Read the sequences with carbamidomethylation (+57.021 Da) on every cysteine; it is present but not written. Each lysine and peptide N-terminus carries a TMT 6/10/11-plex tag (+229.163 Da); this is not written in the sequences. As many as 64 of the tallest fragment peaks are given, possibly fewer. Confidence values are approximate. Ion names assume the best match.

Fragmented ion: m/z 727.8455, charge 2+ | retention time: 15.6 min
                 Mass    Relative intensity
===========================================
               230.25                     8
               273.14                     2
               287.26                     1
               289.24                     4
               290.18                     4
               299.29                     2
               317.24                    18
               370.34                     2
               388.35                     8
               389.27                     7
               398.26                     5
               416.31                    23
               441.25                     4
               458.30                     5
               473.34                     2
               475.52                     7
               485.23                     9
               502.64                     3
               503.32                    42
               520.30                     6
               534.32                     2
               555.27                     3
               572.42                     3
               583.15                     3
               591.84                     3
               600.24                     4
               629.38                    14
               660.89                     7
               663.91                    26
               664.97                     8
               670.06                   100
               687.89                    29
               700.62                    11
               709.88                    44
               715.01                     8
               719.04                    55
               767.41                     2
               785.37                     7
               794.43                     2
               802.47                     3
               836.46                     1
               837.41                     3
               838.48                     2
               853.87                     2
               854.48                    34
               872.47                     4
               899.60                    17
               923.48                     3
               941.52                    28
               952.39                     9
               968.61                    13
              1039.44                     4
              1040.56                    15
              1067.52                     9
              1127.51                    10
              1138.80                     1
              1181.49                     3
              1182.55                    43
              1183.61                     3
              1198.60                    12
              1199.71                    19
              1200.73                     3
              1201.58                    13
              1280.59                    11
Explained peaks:
ion	m/z
y2 +DR	290.18
y3 +V	389.27
y5 +NS(ph)	670.06
y8 +PQG	952.39
y9 +S	1039.44
y9++	520.30
b1 +S	317.24
b2 +V	416.31
b3 +S	503.32
b4 +P	600.24
b6 +QG	785.37
b7 +N	899.60
b10 +S(ph)VD	1280.59
y2-NH3	273.14
y4-H3PO4	458.30
y6-H3PO4	629.38
y7-H2O	837.41
y8-H3PO4	854.48
y9-H3PO4	941.52
y10-H3PO4	1040.56
b2-H2O	398.26
b3-H2O	485.23
b6-H2O	767.41
b8-H3PO4	968.61
b9-H3PO4	1067.52
b10-H3PO4	1182.55
a1	289.24
a2	388.35
p-H2O++	719.04
b10-H3PO4 M+1	1183.61
Top candidate: SVSPQGNS(ph)VDR 99%
Formula: C53[13C]4H97N17[15N]O24P
Theoretical neutral mass: 1453.6765 Da
Precursor mass error: -0.1 ppm
Backbone bonds with an ion: 9 of 10
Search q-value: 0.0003
Protein: Neutrophil cytosol factor 4 (NCF4, Q15080)
Taxon: Homo sapiens
Measured neutral mass: 1453.676 Da
Residues whose order the peaks leave open: Q5-G6

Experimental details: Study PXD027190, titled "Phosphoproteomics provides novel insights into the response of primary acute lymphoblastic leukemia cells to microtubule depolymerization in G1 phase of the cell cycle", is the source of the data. Species: Homo sapiens. Sample conditions: strain: ALL-5 primary acute lymphoblastic leukemia cells; material: cells (G1 phase, elutriated); health: acute lymphoblastic leukemia; medium: Iscove's Modified Dulbecco's Medium with supplements; extract: phosphopeptide enriched (TiO2 and Fe-NTA). Digestion enzyme: trypsin. Tandem mass spectra were obtained on Orbitrap Fusion Lumos. Fragments were measured at unit resolution, so match them within 0.5 m/z.